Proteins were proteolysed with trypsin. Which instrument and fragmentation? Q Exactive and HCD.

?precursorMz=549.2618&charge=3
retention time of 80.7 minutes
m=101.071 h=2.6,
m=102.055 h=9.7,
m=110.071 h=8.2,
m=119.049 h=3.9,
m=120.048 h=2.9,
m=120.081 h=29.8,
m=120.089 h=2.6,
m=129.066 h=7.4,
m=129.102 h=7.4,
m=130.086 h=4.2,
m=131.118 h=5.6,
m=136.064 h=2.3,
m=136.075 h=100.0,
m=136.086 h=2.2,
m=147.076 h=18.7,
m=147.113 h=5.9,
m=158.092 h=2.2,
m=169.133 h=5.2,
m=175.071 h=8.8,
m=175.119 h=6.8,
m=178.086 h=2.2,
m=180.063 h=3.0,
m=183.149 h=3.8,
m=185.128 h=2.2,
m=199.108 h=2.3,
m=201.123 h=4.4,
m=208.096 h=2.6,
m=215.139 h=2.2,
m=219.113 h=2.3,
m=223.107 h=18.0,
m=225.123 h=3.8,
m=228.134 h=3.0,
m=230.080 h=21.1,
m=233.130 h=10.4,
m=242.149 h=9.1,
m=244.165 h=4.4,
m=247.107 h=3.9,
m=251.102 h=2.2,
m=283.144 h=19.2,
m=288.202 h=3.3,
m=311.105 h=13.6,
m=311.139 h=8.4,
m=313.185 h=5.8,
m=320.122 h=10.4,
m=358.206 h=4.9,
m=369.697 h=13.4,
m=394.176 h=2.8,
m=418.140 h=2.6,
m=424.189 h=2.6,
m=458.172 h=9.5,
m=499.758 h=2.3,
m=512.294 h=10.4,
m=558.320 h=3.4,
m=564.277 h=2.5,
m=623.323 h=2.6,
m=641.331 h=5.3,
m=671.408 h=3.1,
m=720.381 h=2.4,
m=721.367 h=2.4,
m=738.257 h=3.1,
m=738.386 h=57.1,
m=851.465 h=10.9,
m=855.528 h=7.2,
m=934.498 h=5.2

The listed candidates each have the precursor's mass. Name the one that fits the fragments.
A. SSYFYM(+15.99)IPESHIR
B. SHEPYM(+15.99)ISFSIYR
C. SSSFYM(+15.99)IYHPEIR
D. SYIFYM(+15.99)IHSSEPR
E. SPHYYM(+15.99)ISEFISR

Result: A, SSYFYM(+15.99)IPESHIR.

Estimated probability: 0.99
Annotation: 102.055 imm. E; 110.071 imm. H; 120.081 imm. F; 136.075 imm. Y; 147.076 a2; 158.092 y1-NH3; 175.071 b2; 175.119 y1; 223.107 int SY-CO; 251.102 int SY; 283.144 int YF-CO; 288.202 y2; 311.105 int YM(+15.99); 311.139 int YF; 320.122 b3-H2O; 369.697 y6(2+); 424.189 int YM(+15.99)I; 458.172 int FYM(+15.99); 499.758 y8(2+); 512.294 y4; 564.277 int PESHI; 623.323 y5-H2O; 641.331 y5; 720.381 y6-H2O; 721.367 y6-NH3; 738.386 y6; 851.465 y7
Further peaks fit a co-eluting peptide: LQALLSINPK/2 at m/z 548.84, with 147.113 y1; 242.149 b2; 244.165 y2; 313.185 b3; 358.206 y3; 558.320 y5; 671.408 y6; 855.528 y8